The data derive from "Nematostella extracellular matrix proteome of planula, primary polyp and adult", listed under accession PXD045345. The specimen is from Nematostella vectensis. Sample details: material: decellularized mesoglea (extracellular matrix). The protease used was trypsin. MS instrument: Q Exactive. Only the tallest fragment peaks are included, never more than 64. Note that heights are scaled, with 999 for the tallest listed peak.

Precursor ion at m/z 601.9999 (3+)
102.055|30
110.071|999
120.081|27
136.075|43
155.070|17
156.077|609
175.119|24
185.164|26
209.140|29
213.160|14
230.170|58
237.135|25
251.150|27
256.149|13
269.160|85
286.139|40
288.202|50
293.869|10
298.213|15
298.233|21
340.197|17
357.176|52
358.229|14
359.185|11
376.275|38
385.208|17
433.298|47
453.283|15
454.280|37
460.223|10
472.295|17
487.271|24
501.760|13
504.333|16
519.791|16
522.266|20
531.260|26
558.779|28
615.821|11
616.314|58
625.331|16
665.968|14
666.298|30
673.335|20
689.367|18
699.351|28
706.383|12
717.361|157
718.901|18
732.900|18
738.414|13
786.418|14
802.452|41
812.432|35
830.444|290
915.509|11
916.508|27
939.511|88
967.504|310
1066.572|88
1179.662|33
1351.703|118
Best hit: [TMT6plex]-QEETLHVIGDIALH (0.99)
Modified residues: a TMT 6/10/11-plex tag on the N-terminus
Chemical formula: C77[13C]4H131N20[15N]O25
Precursor mass error: +2.7 ppm
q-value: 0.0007
Protein match: ERAP1-like C-terminal domain-containing protein (NEMVEDRAFT_v1g176156, A7T175)
Organism: Nematostella vectensis
Peak identities: 102.055 imm(E); 110.071 imm(H); 156.077 y1; 185.164 internal VI-CO; 209.140 internal HV-CO; 213.160 internal VI; 230.170 whole tag; 237.135 internal HV; 251.150 y2-H2O; 269.160 y2; 286.139 internal IGD; 298.213 internal IAL; 340.197 y3; 357.176 internal GDIA; 358.229 b1; 385.208 internal VIGD; 453.283 y4; 487.271 b2; 616.314 b3; 625.331 y6; 689.367 a4; 699.351 b4-H2O; 717.361 b4; 732.900 b11++; 738.414 y7; 802.452 a5; 812.432 b5-H2O; 830.444 b5; 939.511 a6; 967.504 b6; 1066.572 b7; 1179.662 b8; 1351.703 b10